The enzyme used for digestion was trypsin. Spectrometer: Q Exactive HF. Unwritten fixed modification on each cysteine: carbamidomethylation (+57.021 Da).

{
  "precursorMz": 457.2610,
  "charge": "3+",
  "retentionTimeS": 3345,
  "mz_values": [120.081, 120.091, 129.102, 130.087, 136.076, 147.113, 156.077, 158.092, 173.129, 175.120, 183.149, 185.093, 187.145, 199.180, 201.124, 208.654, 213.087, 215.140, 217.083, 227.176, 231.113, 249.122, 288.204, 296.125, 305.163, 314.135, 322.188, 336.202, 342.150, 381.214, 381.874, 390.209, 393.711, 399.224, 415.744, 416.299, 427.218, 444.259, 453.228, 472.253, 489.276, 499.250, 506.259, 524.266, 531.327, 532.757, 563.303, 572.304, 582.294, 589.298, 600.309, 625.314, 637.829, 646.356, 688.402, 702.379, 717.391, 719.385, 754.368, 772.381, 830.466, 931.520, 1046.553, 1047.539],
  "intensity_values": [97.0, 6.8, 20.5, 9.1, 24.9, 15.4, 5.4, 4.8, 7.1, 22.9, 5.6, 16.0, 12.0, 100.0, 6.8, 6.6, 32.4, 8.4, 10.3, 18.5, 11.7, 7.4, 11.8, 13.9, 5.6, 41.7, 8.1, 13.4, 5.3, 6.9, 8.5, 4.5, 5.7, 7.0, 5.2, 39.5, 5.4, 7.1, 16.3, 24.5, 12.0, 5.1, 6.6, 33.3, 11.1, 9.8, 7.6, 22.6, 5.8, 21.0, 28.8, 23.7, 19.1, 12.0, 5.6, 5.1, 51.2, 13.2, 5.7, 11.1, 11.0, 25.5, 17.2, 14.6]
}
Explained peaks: 129.102 -> y1-H2O; 130.087 -> y1-NH3; 147.113 -> y1; 199.180 -> a2; 208.654 -> y3++; 227.176 -> b2; 296.125 -> internal-PDT-H2O; 314.135 -> internal-PDT; 381.874 -> y10+++; 415.744 -> y7++; 416.299 -> y3; 427.218 -> internal-IPDT; 531.327 -> y4; 563.303 -> y10-H2O++; 572.304 -> y10++; 646.356 -> y5; 717.391 -> y6; 830.466 -> y7; 931.520 -> y8; 1046.553 -> y9
Top candidate: LIPDTIADDIRK (confident)
Modifications: none; Molecular formula: C60H104N16O20; Calculated monoisotopic mass: 1368.7613 Da; Precursor error: -0.1 ppm; Share of listed intensity explained: 42%; Bond coverage: 9 of 11; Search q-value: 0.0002; Neutral mass: 1368.761 Da; Residues whose order the peaks leave open: I10-R11
Probable second peptide in the scan: RVSEQFTAMFR/3 at m/z 457.90, with 175.120 -> y1; 322.188 -> y2; 453.228 -> y3; 472.253 -> b4; 524.266 -> y4; 600.309 -> b5; 625.314 -> y5; 772.381 -> y6